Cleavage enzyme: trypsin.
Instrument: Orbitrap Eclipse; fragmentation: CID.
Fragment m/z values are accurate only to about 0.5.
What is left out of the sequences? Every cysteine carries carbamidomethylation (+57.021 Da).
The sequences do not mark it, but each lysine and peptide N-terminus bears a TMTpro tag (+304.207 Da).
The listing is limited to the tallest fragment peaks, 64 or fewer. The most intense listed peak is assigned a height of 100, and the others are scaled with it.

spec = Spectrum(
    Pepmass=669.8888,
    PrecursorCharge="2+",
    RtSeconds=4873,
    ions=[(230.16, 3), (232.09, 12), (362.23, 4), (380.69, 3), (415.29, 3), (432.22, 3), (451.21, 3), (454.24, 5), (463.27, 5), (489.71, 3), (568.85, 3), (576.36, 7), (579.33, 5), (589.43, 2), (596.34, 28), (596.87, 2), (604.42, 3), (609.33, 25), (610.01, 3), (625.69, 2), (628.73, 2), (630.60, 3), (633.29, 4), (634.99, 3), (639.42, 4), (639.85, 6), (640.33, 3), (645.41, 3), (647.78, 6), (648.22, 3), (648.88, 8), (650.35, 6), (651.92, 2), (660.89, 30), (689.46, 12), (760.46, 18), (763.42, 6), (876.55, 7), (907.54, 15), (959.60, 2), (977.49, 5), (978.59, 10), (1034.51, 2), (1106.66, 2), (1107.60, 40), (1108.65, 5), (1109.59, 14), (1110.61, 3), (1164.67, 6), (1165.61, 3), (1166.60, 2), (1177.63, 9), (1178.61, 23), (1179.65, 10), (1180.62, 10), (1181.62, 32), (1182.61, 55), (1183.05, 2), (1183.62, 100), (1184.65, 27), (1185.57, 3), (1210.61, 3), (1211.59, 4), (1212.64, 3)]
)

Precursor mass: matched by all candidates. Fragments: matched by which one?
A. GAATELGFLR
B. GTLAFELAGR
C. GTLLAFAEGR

Selected: C, GTLLAFAEGR. The number of matched b and y ions is 5 for A, 11 for B and 17 for C.

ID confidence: 0.99
Explained peaks:
b8: 1107.60
precursor-H2O++: 660.89
b5: 760.46
b6: 907.54
y2: 232.09
b4: 689.46
b7: 978.59
b3: 576.36
y8: 876.55
y6: 650.35
b9: 1164.67
y7: 763.42
y9: 977.49
b2: 463.27
y5: 579.33
b8 isotope: 1108.65
y6-NH3: 633.29
b1: 362.23
b9 isotope: 1165.61
y4: 432.22
y9-H2O: 959.60